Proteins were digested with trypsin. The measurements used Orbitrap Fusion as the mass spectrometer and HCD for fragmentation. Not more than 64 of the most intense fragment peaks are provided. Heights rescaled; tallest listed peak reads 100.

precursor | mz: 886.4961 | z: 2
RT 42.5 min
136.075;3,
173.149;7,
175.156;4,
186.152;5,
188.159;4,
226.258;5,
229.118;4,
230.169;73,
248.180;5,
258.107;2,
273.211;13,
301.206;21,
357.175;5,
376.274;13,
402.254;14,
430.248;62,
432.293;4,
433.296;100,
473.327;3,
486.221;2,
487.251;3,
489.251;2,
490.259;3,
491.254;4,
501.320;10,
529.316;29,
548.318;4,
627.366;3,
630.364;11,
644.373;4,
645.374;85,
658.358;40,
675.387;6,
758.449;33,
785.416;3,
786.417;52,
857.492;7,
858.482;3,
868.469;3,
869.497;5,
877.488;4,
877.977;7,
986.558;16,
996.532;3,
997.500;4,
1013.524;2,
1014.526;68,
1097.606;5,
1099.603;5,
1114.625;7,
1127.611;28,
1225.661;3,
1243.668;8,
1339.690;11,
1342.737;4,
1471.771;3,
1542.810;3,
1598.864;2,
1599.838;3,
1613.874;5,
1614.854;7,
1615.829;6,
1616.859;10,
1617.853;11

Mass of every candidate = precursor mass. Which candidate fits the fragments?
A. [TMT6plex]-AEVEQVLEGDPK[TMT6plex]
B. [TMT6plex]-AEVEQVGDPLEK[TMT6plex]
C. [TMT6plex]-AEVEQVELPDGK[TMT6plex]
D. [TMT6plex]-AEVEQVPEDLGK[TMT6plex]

C, peptide [TMT6plex]-AEVEQVELPDGK[TMT6plex]. The matched b and y ions number 14 for A, 11 for B, 16 for C and 13 for D.

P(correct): 0.99
Fragment matches:
229.118 internal-EV
230.169 tag ion
258.107 internal-EQ
273.211 a1
301.206 b1
357.175 internal-VEQ
376.274 y1
402.254 a2
430.248 b2
433.296 y2
486.221 internal-EVEQ
501.320 a3
529.316 b3
548.318 y3
627.366 y4-H2O
630.364 a4
645.374 y4
658.358 b4
786.417 b5
869.497 y6-H2O
877.488 prec-H2O 2+
877.977 prec-NH3 2+
997.500 b7-NH3
1014.526 b7
1097.606 y8-NH3
1114.625 y8
1127.611 b8
1225.661 y9-H2O
1243.668 y9
1339.690 b10
1342.737 y10
1471.771 y11